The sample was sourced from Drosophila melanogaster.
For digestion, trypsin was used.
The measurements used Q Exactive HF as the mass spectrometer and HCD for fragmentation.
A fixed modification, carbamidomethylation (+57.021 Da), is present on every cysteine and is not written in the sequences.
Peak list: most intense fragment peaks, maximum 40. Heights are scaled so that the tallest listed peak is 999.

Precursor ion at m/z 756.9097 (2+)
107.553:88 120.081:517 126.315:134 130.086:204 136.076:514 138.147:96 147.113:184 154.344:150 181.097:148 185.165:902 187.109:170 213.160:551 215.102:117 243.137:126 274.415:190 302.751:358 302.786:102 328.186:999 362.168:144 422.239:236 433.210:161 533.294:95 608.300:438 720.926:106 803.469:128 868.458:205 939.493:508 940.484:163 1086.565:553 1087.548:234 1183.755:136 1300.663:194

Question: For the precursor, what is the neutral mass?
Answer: Using (m/z − 1.00728) × 2, the mass is 1511.805 Da.

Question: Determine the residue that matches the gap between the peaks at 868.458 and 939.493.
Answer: A residue mass of 71.037, that of alanine (A), matches the observed gap of 71.035.

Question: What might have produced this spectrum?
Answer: LVDVFALFGEFQK [0.99]

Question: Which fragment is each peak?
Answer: imm F (120.081); y1-NH3 (130.086); y1 (147.113); a2 (185.165); internal-VD-CO (187.109); b2 (213.160); internal-VD (215.102); b3 (328.186); internal-DVF (362.168); y3 (422.239); internal-DVFA (433.210); y5 (608.300); y7 (868.458); y8 (939.493); y9 (1086.565); y11 (1300.663)

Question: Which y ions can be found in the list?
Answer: y1, y3, y5, y7, y8, y9 and y11.

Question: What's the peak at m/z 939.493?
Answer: The peak at m/z 939.493 is assigned to y8, which represents the last 8 residues (ALFGEFQK), charge 1+.

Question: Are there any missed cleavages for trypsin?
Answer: No site was missed.